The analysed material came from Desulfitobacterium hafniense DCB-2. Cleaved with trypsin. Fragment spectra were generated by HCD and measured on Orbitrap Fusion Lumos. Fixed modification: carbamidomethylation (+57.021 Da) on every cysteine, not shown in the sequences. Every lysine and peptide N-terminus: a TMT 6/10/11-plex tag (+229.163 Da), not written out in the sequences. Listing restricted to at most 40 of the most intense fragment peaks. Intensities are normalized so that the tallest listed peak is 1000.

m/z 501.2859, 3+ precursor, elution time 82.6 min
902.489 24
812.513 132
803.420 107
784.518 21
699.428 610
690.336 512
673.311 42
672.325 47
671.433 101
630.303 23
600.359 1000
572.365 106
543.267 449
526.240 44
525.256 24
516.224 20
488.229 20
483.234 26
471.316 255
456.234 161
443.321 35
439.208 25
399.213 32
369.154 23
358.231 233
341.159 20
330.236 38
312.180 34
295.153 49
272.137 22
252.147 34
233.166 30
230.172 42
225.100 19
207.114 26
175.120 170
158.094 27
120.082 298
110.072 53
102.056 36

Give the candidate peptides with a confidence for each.
* QLEVIFSGSHR (99%)

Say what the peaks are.
175.120: y1; 312.180: y2; 399.213: y3; 456.234: y4; 543.267: y5; 272.137: y5++; 690.336: y6; 803.420: y7; 902.489: y8; 358.231: b1; 471.316: b2; 600.359: b3; 699.428: b4; 812.513: b5; 158.094: y1-NH3; 295.153: y2-NH3; 439.208: y4-NH3; 525.256: y5-H2O; 526.240: y5-NH3; 672.325: y6-H2O; 673.311: y6-NH3; 330.236: a1; 443.321: a2; 572.365: a3; 671.433: a4; 784.518: a5; 225.100: internal-SH; 369.154: internal-SGSH; 102.056: imm. E; 110.072: imm. H; 120.082: imm. F; 230.172: intact tag

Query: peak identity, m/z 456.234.
The ion y4 gives the peak at m/z 456.234; it corresponds to the last 4 residues (GSHR), charge 1+.

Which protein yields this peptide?
DNA 3'-5' helicase (Dhaf_0641, B8FV60), residues 23 to 33.

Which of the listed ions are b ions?
b1, b2, b3, b4 and b5.

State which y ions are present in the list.
y1, y2, y3, y4, y5, y6, y7 and y8.